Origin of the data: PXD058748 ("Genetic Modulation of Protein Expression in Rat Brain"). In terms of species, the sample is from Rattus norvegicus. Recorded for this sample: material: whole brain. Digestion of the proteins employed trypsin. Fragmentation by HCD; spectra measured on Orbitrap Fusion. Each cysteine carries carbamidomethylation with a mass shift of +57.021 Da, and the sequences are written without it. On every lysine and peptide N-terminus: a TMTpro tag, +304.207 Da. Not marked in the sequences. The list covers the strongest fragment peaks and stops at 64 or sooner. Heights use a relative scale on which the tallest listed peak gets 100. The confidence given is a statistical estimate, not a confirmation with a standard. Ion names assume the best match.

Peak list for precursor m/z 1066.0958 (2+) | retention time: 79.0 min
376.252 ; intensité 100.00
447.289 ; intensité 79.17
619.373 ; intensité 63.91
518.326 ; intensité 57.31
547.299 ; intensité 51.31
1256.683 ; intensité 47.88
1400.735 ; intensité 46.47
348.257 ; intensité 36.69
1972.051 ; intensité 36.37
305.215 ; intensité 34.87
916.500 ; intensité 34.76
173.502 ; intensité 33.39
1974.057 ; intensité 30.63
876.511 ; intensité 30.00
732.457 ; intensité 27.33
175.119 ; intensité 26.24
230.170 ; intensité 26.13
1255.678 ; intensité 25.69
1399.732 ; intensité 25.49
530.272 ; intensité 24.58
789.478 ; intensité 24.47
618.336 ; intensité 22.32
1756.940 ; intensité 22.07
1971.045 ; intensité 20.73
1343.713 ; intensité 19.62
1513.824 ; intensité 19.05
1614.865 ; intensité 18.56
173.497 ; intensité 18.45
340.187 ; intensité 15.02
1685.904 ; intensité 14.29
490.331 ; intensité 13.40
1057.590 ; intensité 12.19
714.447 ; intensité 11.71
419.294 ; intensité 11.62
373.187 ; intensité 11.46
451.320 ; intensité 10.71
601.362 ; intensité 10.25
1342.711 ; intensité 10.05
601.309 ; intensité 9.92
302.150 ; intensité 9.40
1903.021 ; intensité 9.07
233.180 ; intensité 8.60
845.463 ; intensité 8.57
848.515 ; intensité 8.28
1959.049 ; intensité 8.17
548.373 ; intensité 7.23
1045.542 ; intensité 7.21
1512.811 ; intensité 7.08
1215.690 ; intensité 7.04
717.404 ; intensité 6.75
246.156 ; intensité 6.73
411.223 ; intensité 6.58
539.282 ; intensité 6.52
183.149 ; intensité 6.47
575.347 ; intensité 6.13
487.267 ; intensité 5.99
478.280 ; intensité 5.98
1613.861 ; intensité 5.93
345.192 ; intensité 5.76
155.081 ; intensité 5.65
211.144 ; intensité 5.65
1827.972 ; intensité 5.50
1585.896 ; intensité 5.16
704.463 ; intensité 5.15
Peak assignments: 155.081 is PG internal; 175.119 is y1; 183.149 is PL-CO internal; 211.144 is PL internal; 246.156 is y2; 302.150 is PGF internal; 305.215 is intact tag; 340.187 is PLE internal; 348.257 is a1; 373.187 is APGF internal; 376.252 is b1; 411.223 is PLEA internal; 419.294 is a2; 447.289 is b2; 490.331 is a3; 518.326 is b3; 530.272 is y5-NH3; 539.282 is PLEAQ internal; 547.299 is y5; 601.309 is y6-NH3; 601.362 is b4-H2O; 618.336 is y6; 619.373 is b4; 704.463 is a5; 714.447 is b5-H2O; 717.404 is y7; 732.457 is b5; 789.478 is b6; 845.463 is y8; 848.515 is a7; 876.511 is b7; 916.500 is y9; 1045.542 is y10; 1057.590 is precursor-NH3++; 1215.690 is b10; 1255.678 is y12; 1342.711 is y13; 1399.732 is y14; 1512.811 is y15; 1613.861 is y16
Peptide call: AAATLGSPLEAQVAPGFAR, probability 99%
Formula: C89[13C]7H156N24[15N]2O28; Calculated monoisotopic mass: 2130.1758 Da; Mass error: +0.6 ppm; Share of listed intensity explained: 67%; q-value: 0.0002; Species: Rattus norvegicus; Neutral mass: 2130.177 Da; Residues the ladder does not order: P8-L9, P15-F17